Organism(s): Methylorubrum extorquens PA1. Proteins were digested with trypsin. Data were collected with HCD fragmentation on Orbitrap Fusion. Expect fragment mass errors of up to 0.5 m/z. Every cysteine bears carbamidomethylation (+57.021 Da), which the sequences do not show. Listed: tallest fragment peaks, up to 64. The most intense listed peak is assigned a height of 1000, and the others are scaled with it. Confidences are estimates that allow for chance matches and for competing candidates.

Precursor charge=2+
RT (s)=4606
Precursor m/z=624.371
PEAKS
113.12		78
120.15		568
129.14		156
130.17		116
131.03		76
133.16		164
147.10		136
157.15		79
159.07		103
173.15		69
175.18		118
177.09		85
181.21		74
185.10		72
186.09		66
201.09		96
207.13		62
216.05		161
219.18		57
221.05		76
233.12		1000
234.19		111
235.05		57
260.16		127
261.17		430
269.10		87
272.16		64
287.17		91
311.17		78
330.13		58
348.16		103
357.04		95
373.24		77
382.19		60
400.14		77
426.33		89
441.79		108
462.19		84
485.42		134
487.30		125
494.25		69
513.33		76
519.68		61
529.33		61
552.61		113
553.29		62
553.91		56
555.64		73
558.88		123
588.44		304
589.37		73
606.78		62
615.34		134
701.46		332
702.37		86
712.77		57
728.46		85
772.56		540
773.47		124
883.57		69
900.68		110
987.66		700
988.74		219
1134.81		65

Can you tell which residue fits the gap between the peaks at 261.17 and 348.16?
The gap amounts to 86.99; the matching residue is serine (S) at residue mass 87.03.

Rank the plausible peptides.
{"LFSQALTNILK": "near certain, 99%"}

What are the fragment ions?
120.15 -> immonium F, 129.14 -> y1-18, 147.10 -> y1, 233.12 -> a2, 260.16 -> y2, 261.17 -> b2, 330.13 -> b3-18, 348.16 -> b3, 373.24 -> y3, 441.79 -> y8-18(2+), 485.42 -> y9-18(2+), 487.30 -> y4, 494.25 -> y9(2+), 529.33 -> b5-18, 558.88 -> y10-18(2+), 588.44 -> y5, 589.37 -> y5+i, 615.34 -> precursor-18(2+), 701.46 -> y6, 702.37 -> y6+i, 772.56 -> y7, 773.47 -> y7+i, 883.57 -> y8-17, 900.68 -> y8, 987.66 -> y9, 988.74 -> y9+i, 1134.81 -> y10

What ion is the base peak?
The annotation at m/z 233.12 is a2, which stands for the first 2 residues (LF), charge 1+, minus CO.